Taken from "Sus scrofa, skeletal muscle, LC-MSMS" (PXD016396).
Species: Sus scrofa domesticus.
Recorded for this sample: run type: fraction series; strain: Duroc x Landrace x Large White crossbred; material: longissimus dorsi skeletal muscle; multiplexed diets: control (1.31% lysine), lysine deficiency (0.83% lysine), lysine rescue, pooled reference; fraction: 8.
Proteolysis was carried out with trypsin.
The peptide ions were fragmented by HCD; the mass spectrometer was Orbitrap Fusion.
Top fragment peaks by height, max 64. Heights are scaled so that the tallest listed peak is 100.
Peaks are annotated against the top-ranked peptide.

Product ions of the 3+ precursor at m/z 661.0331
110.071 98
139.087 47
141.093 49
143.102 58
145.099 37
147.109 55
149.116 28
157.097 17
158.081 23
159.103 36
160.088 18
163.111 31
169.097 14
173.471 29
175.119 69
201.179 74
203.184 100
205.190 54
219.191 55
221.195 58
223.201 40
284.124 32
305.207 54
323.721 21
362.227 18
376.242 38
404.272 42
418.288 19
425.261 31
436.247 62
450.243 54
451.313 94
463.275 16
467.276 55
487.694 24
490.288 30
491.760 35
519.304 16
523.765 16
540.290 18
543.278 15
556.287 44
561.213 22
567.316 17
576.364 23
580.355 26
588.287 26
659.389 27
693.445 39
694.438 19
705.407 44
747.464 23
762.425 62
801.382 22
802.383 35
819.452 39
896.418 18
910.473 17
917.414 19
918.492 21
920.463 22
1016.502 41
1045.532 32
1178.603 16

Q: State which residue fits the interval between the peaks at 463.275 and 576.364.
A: A difference of 113.089 is observed; it matches leucine or isoleucine (L/I), residue mass 113.084.

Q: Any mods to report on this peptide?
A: Yes, specifically an iTRAQ 8-plex tag on the N-terminus, oxidation on M7 and an iTRAQ 8-plex tag on K12.

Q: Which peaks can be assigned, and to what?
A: y1 = 451.313 | y2 = 580.355 | y3 = 693.445 | b1 = 376.242 | b2 = 463.275 | b3 = 576.364 | b4 = 705.407 | b5 = 762.425 | b6^2+ = 450.243 | b7^2+ = 523.765 | b8^2+ = 588.287 | imm. H = 110.071

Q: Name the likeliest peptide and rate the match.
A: [iTRAQ8plex]-ASLEGHM[Oxidation]EILEK[iTRAQ8plex] - 0.99

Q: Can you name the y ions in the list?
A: y1, y2 and y3.

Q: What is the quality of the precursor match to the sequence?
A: The mass error is -1.8 ppm, as the calculated m/z is 661.0343.

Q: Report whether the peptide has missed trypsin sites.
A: No.